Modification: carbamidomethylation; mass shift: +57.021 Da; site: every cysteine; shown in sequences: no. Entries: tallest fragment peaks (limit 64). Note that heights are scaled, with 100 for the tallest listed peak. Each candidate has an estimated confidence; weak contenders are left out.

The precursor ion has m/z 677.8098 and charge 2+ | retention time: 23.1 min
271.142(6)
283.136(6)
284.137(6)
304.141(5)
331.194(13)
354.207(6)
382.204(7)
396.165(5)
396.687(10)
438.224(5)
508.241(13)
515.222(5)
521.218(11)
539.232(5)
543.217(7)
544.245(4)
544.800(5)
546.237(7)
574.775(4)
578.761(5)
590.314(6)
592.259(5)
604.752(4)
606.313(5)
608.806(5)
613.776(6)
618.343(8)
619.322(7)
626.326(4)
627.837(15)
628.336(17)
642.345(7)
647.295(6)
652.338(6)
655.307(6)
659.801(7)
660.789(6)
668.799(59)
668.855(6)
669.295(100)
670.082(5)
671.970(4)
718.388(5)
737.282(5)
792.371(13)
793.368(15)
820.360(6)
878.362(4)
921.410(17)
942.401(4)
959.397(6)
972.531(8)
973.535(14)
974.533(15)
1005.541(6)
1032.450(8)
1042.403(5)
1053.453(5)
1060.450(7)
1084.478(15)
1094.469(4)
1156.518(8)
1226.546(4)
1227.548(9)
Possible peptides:
1. QAAYEHFETMK 0.99
Chemical formula: C60H87N15O19S; Mass error: +2.0 ppm; Intensity explained: 44%; Bond coverage: 8 of 10; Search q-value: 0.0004; Protein: Vinculin (VCL, P18206); Protein's organism: Homo sapiens; Observed mass: 1353.605 Da; Specificity: one end was not made by the enzyme; Order not shown by the fragments: E8-T9
Assignments: 508.241 = y4+, 655.307 = y5+ +F, 792.371 = y6+ +H, 396.687 = y6++, 921.410 = y7+ +E, 1084.478 = y8+ +Y, 1226.546 = y10+ +AA, 613.776 = y10++, 271.142 = b3+ +QAA, 539.232 = b9++, 604.752 = b10++ +M, 668.799 = parent-H2O++, 669.295 = parent-NH3++, 515.222 = int HFET, 543.217 = int EHFE

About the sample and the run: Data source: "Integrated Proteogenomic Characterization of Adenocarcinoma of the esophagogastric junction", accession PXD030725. Source species: Homo sapiens. Sample conditions: material: esophagogastric junction tissue. Proteolysis was carried out with trypsin. For these measurements the instrument was autoflex.